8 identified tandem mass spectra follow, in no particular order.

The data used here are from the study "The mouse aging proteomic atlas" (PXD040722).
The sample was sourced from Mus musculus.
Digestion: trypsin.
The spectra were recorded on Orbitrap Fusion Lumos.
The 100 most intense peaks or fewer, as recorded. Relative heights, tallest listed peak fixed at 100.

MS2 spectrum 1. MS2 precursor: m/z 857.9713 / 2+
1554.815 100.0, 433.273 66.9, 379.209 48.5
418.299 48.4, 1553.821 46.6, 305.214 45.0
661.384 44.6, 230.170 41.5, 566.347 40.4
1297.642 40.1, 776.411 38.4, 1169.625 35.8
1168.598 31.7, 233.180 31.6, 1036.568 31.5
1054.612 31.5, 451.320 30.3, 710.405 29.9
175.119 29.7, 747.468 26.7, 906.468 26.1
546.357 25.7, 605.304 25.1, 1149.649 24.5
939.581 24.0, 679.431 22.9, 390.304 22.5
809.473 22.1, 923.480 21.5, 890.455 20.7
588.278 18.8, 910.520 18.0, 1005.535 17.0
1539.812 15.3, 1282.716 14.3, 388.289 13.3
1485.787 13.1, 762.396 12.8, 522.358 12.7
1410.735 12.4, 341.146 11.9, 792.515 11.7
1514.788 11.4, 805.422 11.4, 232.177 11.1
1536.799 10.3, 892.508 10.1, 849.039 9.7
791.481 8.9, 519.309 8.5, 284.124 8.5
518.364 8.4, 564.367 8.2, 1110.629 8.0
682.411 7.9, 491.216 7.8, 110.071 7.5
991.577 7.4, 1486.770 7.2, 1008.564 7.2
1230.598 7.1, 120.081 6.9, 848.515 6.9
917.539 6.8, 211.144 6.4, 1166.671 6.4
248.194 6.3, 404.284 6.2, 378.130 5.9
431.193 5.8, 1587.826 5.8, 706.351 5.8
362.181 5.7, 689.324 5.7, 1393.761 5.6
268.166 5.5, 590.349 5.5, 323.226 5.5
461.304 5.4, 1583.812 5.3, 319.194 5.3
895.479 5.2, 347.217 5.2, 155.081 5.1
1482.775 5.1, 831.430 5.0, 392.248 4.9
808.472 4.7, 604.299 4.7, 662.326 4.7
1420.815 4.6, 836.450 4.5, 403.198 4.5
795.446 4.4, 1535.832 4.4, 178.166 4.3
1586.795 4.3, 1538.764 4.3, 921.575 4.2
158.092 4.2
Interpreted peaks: 379.21 is y3; 418.30 is b1; 305.21 is intact tag; 1297.64 is y11; 1168.60 is y10; 710.41 is b3; 175.12 is y1; 906.47 is y8; 605.30 is y5; 390.30 is a1; 809.47 is b4; 588.28 is y5-NH3; 910.52 is b5; 1005.54 is y9; 805.42 is y7; 892.51 is b5-H2O; 284.12 is internal PEG; 1110.63 is b7; 682.41 is a3; 991.58 is b6-H2O; 120.08 is Imm-F; 431.19 is internal PEGF; 706.35 is y6; 362.18 is y3-NH3; 689.32 is y6-NH3; 1393.76 is b10; 158.09 is y1-NH3
Candidate sequences:
* (tmtpro)-IEYVTVTPEGFR: firm
Mods: a TMTpro tag on the N-terminus | Calculated mass: 1713.9262 Da | Matched intensity: 32%

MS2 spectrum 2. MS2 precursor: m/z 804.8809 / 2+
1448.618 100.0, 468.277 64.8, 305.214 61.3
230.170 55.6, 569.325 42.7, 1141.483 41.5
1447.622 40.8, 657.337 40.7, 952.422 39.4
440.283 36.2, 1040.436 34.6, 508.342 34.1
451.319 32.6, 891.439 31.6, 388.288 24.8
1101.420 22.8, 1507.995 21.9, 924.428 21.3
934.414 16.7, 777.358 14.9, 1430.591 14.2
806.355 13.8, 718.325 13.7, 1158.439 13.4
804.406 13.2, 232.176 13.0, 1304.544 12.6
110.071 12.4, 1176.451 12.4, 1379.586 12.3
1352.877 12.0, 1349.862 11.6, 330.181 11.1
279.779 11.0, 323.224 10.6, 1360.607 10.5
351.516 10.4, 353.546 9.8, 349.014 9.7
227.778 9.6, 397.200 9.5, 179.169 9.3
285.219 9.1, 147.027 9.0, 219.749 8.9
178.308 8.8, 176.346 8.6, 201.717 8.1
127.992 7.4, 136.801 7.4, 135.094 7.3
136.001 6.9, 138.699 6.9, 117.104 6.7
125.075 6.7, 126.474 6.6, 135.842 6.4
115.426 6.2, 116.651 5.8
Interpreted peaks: 468.28 is b1; 305.21 is intact tag; 569.33 is b2; 1141.48 is y7; 657.34 is y3; 952.42 is b5; 440.28 is a1; 1040.44 is y6; 508.34 is y2; 451.32 is y1; 891.44 is y5; 1101.42 is b6; 924.43 is a5; 934.41 is b5-H2O; 718.33 is b3; 1158.44 is b7
Candidate sequences:
* [+304.2071]-YTC[+45.9877]SFC[+45.9877]GK[+304.2071]: good

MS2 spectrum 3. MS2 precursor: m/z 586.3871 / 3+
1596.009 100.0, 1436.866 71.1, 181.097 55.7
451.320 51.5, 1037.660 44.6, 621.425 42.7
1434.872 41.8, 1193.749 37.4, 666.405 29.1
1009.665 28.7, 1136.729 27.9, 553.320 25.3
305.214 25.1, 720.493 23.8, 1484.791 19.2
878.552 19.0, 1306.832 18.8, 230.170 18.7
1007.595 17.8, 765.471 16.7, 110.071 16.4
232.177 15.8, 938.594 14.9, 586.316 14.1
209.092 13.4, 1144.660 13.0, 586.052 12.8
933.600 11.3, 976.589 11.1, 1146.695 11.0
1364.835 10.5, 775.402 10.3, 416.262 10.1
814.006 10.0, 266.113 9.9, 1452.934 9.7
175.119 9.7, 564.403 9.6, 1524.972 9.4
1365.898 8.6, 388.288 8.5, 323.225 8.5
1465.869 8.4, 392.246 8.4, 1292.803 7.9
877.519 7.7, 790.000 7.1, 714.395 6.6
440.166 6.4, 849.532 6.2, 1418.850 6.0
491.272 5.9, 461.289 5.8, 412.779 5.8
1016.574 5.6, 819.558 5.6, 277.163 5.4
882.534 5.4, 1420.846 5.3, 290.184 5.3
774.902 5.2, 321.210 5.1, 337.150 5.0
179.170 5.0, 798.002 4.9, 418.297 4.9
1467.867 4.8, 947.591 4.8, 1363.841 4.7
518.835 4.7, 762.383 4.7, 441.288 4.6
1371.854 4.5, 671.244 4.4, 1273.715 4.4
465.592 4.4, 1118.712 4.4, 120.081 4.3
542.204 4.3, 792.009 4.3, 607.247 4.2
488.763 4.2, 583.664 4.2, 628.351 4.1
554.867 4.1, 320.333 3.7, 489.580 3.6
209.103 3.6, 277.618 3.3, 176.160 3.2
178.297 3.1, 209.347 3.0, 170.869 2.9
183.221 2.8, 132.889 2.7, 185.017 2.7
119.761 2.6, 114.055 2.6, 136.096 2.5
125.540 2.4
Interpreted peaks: 451.32 is y1; 1037.66 is b5; 621.43 is y3; 1193.75 is b7; 1009.67 is a5; 1136.73 is b6; 305.21 is intact tag; 720.49 is y4; 1306.83 is b8; 938.59 is b4; 933.60 is y7; 564.40 is y2; 1365.90 is y8; 392.25 is b1; 461.29 is b4-NH3 2+; 412.78 is b2 2+; 819.56 is y5; 441.29 is b3 2+; 1118.71 is b6-H2O
Candidate sequences:
* (tmtpro)-SK(tmtpro)GGVVGIK(tmtpro): firm
Mods: a TMTpro tag on the N-terminus, a TMTpro tag on K2 and a TMTpro tag on K9 | Calculated mass: 1756.1392 Da | Matched intensity: 31%

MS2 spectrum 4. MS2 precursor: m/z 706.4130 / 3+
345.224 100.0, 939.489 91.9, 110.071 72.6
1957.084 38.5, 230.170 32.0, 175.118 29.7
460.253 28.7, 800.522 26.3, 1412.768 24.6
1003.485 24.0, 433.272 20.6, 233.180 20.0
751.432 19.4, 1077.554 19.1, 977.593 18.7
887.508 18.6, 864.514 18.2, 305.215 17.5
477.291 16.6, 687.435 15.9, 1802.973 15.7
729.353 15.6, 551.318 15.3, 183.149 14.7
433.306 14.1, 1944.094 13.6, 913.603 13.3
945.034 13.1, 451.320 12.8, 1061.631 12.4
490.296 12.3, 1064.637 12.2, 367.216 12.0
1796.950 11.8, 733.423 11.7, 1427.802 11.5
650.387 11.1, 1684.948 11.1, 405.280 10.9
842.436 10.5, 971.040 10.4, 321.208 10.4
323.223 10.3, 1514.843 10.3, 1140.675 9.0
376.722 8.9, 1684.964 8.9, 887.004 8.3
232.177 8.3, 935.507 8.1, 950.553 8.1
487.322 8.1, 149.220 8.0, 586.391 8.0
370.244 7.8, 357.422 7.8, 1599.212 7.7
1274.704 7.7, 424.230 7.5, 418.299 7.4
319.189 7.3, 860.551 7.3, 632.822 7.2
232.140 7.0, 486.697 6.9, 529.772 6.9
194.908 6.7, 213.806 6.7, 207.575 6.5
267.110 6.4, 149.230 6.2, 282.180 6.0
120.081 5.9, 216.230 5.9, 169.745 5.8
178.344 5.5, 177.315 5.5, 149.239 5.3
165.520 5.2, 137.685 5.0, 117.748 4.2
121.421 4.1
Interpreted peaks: 345.22 is y3; 175.12 is y1; 460.25 is y4; 433.27 is b1; 305.22 is intact tag; 490.30 is b2; 1427.80 is y10; 1684.95 is y13; 405.28 is a1; 1514.84 is y11; 1140.68 is y7; 887.00 is b11 2+; 232.14 is y2; 120.08 is Imm-F
Candidate sequences:
* (tmtpro)-QGLSSSIFTK(tmtpro)DLGR: firm
Mods: a TMTpro tag on the N-terminus and a TMTpro tag on K10 | Calculated mass: 2116.2137 Da | Matched intensity: 23%

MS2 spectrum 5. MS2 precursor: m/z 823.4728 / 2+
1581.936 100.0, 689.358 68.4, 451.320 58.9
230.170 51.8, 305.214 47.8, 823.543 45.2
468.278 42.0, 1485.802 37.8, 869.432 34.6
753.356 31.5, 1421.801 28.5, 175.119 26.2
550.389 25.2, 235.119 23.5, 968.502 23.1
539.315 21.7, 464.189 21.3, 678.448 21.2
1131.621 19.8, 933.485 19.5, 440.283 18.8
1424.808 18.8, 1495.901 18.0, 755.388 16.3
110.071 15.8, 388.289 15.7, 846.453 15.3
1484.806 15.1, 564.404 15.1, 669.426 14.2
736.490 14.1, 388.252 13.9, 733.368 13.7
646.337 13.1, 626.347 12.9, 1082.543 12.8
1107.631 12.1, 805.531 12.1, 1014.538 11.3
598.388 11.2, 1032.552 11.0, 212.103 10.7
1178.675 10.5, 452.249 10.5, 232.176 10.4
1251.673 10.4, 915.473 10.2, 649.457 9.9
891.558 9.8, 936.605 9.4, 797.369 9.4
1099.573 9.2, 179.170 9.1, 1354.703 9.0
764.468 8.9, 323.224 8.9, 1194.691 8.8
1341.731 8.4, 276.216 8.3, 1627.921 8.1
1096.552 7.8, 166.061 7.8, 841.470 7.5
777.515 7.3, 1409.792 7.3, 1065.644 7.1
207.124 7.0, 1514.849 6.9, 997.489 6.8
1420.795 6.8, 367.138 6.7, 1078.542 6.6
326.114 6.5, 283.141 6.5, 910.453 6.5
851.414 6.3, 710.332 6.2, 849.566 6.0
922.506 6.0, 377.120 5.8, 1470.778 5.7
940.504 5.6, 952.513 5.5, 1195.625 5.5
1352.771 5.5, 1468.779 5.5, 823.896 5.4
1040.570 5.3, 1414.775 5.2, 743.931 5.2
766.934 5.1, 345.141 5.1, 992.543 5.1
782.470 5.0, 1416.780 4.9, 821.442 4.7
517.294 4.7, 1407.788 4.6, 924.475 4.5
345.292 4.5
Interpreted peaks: 451.32 is y1; 305.21 is intact tag; 550.39 is y2; 1131.62 is b8-CH4SO; 933.49 is b6-CH4SO; 846.45 is b5-CH4SO; 736.49 is y4; 733.37 is b4-CH4SO; 646.34 is b3-CH4SO; 1032.55 is b7-CH4SO; 452.25 is b1; 649.46 is y3; 936.61 is y6; 797.37 is b4; 1194.69 is y8; 1096.55 is b7; 1065.64 is y7; 997.49 is b6; 1078.54 is b7-H2O; 910.45 is b5; 710.33 is b3; 849.57 is y5; 1195.63 is b8; 517.29 is b2-CH4SO
Candidate sequences:
* (tmtpro)-M(ox)EESLSVVK(tmtpro): good
Mods: a TMTpro tag on the N-terminus, oxidation on M1 and a TMTpro tag on K9 | Calculated mass: 1644.9254 Da | Matched intensity: 23%

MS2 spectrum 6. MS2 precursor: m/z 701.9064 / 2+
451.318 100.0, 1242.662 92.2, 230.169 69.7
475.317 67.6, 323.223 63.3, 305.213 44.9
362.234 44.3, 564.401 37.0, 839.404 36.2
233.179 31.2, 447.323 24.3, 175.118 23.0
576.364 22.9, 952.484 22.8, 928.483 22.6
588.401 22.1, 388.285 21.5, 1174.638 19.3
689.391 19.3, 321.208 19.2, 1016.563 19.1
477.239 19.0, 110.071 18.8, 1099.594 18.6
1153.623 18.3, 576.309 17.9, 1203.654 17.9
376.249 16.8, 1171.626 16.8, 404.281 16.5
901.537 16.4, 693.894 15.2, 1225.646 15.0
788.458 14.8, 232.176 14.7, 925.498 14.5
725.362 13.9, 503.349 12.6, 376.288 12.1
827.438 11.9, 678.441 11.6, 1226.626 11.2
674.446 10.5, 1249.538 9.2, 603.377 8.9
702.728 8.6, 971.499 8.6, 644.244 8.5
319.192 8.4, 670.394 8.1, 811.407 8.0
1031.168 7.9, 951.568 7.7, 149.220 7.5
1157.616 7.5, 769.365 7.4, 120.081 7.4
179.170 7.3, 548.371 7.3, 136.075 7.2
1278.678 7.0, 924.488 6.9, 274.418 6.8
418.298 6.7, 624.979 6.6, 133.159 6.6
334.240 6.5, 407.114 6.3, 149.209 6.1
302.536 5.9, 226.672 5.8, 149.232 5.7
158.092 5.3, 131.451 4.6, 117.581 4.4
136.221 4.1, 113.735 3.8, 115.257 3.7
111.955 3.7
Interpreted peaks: 451.32 is y1; 475.32 is b2; 305.21 is intact tag; 362.23 is b1; 564.40 is y2; 839.40 is b5; 447.32 is a2; 576.36 is b3; 952.48 is b6; 928.48 is y5; 725.36 is b4; 827.44 is y4; 678.44 is y3; 811.41 is a5; 548.37 is a3; 924.49 is a6; 334.24 is a1
Candidate sequences:
* [+304.2071]-GITC[+45.9877]NIK[+304.2071]: good

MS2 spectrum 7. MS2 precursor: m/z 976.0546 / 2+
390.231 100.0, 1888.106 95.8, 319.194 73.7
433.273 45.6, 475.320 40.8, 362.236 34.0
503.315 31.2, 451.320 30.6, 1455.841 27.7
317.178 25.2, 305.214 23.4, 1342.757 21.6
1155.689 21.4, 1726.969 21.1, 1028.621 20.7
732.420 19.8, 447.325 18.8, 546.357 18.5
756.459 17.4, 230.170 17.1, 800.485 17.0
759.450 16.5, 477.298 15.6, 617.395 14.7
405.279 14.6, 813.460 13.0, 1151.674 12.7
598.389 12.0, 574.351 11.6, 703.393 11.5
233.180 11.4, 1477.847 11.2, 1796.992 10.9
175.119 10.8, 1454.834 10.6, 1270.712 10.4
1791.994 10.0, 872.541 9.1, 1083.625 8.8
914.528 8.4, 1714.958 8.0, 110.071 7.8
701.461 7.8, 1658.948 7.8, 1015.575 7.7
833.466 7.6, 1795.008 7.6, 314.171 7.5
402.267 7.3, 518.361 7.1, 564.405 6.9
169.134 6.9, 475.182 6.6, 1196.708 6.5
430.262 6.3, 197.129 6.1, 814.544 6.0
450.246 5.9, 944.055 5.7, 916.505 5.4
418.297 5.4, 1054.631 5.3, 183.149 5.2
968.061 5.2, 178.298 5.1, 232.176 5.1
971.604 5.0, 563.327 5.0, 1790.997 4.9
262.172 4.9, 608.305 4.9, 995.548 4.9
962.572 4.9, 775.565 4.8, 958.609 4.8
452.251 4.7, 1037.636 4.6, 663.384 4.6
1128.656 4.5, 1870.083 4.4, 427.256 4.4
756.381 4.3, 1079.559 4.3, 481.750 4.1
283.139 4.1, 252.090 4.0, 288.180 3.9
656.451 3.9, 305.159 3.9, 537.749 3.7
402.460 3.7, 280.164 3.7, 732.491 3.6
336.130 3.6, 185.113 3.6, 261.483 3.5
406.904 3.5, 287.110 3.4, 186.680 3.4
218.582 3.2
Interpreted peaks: 433.27 is b1; 305.21 is intact tag; 1155.69 is y10-CH4SO; 732.42 is b4; 546.36 is b2; 759.45 is y6; 617.40 is b3; 405.28 is a1; 175.12 is y1; 1454.83 is y13-CH4SO; 1270.71 is y11-CH4SO; 872.54 is y7; 1015.58 is b7-CH4SO; 833.47 is b5; 518.36 is a2; 450.25 is y3; 944.06 is p-CH4SO 2+; 916.51 is b6-CH4SO; 971.60 is y8; 563.33 is y4; 1128.66 is b8-CH4SO; 305.16 is y2-NH3
Candidate sequences:
* (tmtpro)-QLADTM(ox)VLPVIQFR: firm
Mods: a TMTpro tag on the N-terminus and oxidation on M6 | Calculated mass: 1950.0933 Da | Matched intensity: 22%

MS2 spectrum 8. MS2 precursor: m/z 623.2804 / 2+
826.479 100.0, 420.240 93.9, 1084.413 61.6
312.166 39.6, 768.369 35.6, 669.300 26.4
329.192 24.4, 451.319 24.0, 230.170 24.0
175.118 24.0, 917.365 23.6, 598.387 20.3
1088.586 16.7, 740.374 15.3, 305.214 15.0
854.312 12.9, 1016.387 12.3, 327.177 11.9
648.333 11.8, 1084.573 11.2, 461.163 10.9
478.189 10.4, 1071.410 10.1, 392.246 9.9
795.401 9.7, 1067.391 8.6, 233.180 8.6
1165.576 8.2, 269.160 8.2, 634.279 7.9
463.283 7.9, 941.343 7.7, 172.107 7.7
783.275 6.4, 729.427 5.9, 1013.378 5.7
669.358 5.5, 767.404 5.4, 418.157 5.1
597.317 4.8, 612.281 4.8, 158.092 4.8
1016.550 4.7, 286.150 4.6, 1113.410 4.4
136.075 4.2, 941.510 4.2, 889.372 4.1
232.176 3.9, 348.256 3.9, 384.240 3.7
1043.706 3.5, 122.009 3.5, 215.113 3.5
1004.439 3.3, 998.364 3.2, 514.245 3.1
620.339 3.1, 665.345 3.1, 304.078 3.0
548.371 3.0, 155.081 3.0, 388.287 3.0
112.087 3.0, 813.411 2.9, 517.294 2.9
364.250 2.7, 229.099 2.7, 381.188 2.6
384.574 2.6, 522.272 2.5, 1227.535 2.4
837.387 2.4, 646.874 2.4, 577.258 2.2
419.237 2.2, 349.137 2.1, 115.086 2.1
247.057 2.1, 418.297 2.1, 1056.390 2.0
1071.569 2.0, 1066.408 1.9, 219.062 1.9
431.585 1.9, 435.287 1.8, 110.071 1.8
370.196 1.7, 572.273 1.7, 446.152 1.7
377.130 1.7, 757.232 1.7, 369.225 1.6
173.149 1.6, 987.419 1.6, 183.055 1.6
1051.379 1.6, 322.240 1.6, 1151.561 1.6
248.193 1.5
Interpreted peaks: 312.17 is y3-NH3; 768.37 is b5; 669.30 is b4; 329.19 is y3; 175.12 is y1; 917.37 is b6; 740.37 is a5; 305.21 is intact tag; 854.31 is y8; 461.16 is y4-NH3; 478.19 is y4; 392.25 is b1; 634.28 is y6; 463.28 is b2; 783.28 is y7; 612.28 is b3; 158.09 is y1-NH3; 889.37 is a6; 215.11 is y2-NH3; 304.08 is internal C[+45.9877]PG; 112.09 is Imm-R-NH3; 364.25 is a1; 577.26 is y5; 435.29 is a2; 377.13 is internal AC[+45.9877]GV
Candidate sequences:
* [+304.2071]-SAC[+45.9877]GVC[+45.9877]PGR: good